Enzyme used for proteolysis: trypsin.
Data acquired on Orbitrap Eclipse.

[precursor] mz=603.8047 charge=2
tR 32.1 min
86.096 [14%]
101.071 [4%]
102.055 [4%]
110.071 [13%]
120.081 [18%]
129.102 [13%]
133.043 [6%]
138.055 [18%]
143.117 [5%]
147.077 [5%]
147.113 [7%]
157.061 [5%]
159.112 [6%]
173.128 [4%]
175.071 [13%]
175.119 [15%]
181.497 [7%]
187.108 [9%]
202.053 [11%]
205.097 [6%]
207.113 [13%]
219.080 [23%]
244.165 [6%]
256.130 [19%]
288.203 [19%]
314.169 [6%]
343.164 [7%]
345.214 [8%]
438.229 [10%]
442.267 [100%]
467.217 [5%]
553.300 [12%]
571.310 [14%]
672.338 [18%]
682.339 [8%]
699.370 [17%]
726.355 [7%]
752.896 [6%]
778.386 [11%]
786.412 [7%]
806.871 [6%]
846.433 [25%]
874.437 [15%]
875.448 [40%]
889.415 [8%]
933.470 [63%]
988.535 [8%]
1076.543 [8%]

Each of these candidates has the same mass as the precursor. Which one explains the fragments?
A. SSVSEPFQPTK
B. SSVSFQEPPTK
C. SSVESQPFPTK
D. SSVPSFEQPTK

Best fit: B
b and y ions matched in the spectrum: 5 for A, 8 for B, 4 for C and 4 for D.

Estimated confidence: 0.99
Peak identities:
  442.27 y4
  933.47 y8
  846.43 y7
  256.13 b3-H2O
  120.08 immonium F
  699.37 y6
  571.31 y5
  175.07 b2
  129.10 y1-H2O
  553.30 y5-H2O
  187.11 int SV
  682.34 y6-NH3
  345.21 y3
  147.11 y1
  343.16 b4-H2O
  159.11 int SV-CO
  147.08 a2
  157.06 b2-H2O
  102.06 immonium E
  101.07 immonium Q